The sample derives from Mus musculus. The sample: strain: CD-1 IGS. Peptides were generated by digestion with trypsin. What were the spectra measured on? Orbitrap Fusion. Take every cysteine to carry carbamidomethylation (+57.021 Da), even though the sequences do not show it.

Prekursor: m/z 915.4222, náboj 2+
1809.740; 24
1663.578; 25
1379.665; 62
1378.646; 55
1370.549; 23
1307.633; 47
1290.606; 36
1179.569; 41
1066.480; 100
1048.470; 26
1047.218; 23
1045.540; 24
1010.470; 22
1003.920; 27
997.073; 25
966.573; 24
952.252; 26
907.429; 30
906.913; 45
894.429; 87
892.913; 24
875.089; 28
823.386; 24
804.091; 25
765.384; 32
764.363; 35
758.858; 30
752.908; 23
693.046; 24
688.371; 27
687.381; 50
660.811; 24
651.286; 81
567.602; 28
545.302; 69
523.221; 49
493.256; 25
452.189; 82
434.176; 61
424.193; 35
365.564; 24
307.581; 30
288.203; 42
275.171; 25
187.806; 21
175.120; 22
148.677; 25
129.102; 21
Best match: (fo)-QASHAQLGDAYDQEIR (fairly high, 90%)
PTMs: formylation on the N-terminus | Calculated mass: 1828.8340 Da | Precursor error: -2.3 ppm | Bond coverage: 9 of 15 | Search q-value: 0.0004 | Protein match: Neurofilament medium polypeptide (Nefm, P08553) | Protein positions: 138-153 | Organism: Mus musculus
Peak annotations:
1066.480 → y9
894.429 → y7
452.189 → b4
651.286 → b6
545.302 → y4
434.176 → b4-18
1378.646 → y12
523.221 → b5
1307.633 → y11
906.913 → precursor-17^2
288.203 → y2
1179.569 → y10
1290.606 → y11-17
424.193 → a4
764.363 → b7
1048.470 → y9-18
823.386 → y6
175.120 → y1